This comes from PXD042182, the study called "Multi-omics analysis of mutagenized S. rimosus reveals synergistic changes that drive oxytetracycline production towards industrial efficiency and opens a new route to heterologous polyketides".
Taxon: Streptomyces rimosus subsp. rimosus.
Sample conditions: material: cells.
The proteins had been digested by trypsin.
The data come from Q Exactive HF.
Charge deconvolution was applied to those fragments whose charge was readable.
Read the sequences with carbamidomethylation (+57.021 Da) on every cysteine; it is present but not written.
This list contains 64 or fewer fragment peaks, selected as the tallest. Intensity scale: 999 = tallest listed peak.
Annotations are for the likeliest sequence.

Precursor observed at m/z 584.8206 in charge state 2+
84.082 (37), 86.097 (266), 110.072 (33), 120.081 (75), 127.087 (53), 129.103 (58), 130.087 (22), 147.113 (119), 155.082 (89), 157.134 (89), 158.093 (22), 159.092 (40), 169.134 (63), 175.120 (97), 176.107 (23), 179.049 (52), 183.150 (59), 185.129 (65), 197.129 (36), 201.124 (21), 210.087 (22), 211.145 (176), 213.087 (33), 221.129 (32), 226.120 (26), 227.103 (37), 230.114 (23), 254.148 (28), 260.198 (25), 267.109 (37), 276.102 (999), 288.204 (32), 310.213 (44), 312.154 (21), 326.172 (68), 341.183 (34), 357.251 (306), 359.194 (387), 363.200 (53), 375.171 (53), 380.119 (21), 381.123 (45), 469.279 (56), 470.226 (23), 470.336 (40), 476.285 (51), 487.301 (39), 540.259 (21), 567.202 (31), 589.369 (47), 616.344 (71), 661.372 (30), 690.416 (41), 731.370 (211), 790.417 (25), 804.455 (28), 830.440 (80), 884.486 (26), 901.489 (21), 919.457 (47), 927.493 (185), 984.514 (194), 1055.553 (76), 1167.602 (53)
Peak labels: {"Imm-L/I": 86.097, "y6": 731.370, "y9": 984.514, "y8": 927.493, "y1": 175.120, "a2": 157.134, "y7": 830.440, "y10": 1055.553, "y5": 616.344, "b2": 185.129, "y4": 487.301, "y2": 288.204, "int AGP": 226.120, "y1-NH3": 158.093, "int PVD": 312.154}
Sequences that fit:
- IAGPVDEQALR (confidence 99%)
PTMs: none
Formula: C50H85N15O17
Calculated monoisotopic mass: 1167.6248 Da
Precursor mass error: +1.6 ppm
Share of listed intensity explained: 28%
Bonds covered: 9 of 10
Measured neutral mass: 1167.627 Da